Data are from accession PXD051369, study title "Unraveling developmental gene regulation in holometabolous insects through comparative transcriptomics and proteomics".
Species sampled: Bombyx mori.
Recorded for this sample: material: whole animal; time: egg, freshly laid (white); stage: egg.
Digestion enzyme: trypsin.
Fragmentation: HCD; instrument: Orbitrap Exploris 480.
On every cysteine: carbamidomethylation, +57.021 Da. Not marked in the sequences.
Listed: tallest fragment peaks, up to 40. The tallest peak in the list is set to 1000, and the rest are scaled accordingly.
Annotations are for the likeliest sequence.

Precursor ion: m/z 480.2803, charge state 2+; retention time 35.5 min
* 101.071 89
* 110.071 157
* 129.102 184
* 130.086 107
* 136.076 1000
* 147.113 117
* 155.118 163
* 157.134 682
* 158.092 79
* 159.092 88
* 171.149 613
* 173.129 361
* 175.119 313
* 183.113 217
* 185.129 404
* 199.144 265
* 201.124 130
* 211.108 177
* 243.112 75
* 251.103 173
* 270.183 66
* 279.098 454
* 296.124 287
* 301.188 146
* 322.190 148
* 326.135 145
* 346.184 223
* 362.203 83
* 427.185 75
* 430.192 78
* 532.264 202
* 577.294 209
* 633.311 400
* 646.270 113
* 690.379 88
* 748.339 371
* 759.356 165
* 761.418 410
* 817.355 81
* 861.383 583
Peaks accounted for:
  101.071 imm. Q
  129.102 y1-H2O
  130.086 y1-NH3
  147.113 y1
  171.149 a2
  199.144 b2
  270.183 b3
  362.203 y3
  577.294 y5
  690.379 y6
  761.418 y7
Proposed peptide: VVALSQNTK (very high, 99%)
Error: +1.4 ppm
Matched intensity: 23%
Bonds covered: 5 of 8
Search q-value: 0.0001
Source protein: Ubiquinone biosynthesis monooxygenase COQ6, mitochondrial (coq6, A0A8R2G905)
Stretches of unproven order: S5-Q6, N7-T8